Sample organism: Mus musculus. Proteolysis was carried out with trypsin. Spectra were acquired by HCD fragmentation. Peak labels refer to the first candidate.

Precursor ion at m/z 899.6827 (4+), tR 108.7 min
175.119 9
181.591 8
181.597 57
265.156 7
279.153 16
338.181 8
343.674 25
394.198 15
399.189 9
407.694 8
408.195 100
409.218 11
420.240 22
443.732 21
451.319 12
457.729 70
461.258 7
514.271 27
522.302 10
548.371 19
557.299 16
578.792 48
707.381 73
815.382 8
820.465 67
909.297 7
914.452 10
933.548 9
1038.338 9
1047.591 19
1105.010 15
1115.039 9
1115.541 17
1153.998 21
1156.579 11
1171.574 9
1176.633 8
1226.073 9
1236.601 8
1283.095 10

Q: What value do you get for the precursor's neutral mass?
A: The expression (m/z − 1.00728) × 4 evaluates to 3594.702 Da.

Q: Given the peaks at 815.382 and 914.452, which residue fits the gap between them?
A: Measured gap 99.070 versus residue mass 99.068: a match to valine (V).

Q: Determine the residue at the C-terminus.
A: R (arginine).

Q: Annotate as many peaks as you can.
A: y1 (175.119) | b2++ (279.153) | y2 (338.181) | b3++ (343.674) | b4-H2O++ (399.189) | b4++ (408.195) | y3 (409.218) | b1 (420.240) | b5++ (457.729) | b6++ (514.271) | y4 (522.302) | b2 (557.299) | b7++ (578.792) | y6 (707.381) | b4 (815.382) | y7 (820.465) | b5 (914.452) | y8 (933.548) | y9 (1047.591) | b16-H3PO4++ (1105.010) | y19-H3PO4++ (1115.039) | y19-H3PO4++ iso1 (1115.541) | b16++ (1153.998) | b7 (1156.579) | y20-H3PO4++ (1171.574) | y10 (1176.633) | b18-H3PO4++ (1226.073) | b19-H3PO4++ (1283.095)

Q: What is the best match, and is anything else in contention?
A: [TMTpro]-DHEEVLEIPDRDS[Phospho]EEELENIIGQIAYR (firm)

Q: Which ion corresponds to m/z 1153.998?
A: Assignment for m/z 1153.998: b16++, i.e. the first 16 residues (DHEEVLEIPDRDSEEE), charge 2+.

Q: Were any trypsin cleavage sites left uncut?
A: Yes: after R11 (1 in all).

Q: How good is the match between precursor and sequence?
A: The m/z should be 899.6836 in theory, so the error is -1.0 ppm.